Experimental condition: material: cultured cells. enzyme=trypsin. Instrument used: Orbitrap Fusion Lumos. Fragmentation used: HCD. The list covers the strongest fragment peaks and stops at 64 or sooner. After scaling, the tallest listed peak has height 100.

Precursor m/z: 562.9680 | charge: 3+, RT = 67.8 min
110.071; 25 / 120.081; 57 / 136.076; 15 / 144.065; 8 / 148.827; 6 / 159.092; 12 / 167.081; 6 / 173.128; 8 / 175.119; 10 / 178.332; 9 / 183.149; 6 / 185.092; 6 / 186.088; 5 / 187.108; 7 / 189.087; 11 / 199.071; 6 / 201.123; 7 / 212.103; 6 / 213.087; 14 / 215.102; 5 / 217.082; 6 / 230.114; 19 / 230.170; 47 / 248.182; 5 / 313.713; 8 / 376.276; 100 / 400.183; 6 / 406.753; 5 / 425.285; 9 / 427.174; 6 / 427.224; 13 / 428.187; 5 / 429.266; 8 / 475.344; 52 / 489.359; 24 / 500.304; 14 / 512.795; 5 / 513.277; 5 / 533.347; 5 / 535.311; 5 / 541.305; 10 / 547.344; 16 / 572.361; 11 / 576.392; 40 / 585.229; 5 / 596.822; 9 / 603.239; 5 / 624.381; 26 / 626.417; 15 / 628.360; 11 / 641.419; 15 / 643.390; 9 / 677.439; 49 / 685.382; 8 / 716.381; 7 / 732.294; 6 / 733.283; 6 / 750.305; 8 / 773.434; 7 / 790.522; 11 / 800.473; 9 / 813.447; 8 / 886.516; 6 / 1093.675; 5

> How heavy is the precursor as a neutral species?
1685.882 Da [(m/z − 1.00728) × 3].

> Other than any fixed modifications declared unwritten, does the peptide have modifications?
Yes, it has a TMT 6/10/11-plex tag on K13.

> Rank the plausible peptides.
* DTNGSQFFITTVK[TMT6plex] (prob. 0.99)

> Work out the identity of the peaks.
120.081 (Imm-F), 173.128 (internal TV-CO), 189.087 (a2), 199.071 (b2-H2O), 201.123 (internal TV), 217.082 (b2), 230.170 (whole tag), 376.276 (y1), 475.344 (y2), 576.392 (y3), 585.229 (b6-H2O), 603.239 (b6), 677.439 (y4), 732.294 (b7-H2O), 733.283 (b7-NH3), 750.305 (b7), 790.522 (y5)

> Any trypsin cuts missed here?
The peptide contains none.

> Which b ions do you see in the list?
b2, b6 and b7.

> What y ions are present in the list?
y1, y2, y3, y4 and y5.